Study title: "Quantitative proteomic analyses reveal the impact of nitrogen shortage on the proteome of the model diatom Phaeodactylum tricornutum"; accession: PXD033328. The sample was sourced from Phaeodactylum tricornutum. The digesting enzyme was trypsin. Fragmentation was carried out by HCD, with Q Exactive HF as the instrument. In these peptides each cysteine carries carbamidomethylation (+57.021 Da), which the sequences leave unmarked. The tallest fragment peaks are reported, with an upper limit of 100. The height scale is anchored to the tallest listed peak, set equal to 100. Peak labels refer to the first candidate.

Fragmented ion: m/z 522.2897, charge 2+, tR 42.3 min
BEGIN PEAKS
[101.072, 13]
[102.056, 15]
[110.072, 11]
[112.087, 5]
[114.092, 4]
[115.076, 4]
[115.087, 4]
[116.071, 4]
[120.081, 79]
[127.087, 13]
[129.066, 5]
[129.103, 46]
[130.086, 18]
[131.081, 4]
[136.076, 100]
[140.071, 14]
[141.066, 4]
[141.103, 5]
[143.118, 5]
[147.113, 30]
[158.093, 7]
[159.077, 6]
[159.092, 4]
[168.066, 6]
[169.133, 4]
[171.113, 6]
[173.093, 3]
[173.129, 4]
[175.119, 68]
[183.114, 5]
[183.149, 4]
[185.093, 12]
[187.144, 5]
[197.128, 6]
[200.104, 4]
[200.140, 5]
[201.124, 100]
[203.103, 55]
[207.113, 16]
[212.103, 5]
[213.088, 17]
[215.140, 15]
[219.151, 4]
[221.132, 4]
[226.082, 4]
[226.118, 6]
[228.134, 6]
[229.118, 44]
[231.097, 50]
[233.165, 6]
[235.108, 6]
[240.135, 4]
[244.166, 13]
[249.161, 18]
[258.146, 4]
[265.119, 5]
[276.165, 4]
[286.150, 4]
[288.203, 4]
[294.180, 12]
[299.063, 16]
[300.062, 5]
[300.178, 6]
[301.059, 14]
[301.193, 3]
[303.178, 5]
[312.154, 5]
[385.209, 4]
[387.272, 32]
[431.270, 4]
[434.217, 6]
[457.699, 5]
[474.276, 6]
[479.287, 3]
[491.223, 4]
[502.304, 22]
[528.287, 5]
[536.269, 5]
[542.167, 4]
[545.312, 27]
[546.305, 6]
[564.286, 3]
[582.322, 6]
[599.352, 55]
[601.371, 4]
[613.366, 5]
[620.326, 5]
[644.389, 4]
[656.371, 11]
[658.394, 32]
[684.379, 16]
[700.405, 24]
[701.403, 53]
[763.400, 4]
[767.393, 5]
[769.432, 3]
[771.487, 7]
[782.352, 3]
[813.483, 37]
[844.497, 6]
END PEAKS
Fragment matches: {"y1": 175.119, "y2": 288.203, "y3": 387.272, "y4": 502.304, "y5": 599.352, "y5²⁺": 300.178, "y6": 700.405, "y7": 813.483, "b2": 231.097, "y1-NH3": 158.093, "y5-NH3": 582.322, "b2-H2O": 213.088, "a2": 203.103, "PDV internal": 312.154, "imm. E": 102.056, "imm. R-NH3": 112.087}
Call: TEITPDVLR
Probability: 99%
Lower-ranked matches: nothing close
Formula: C45H78N12O16; Theoretical neutral mass: 1042.5659 Da; Mass error: -1.0 ppm; Share of listed intensity explained: 29%; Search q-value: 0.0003; Protein's organism: Phaeodactylum tricornutum; Order not shown by the fragments: T1-E2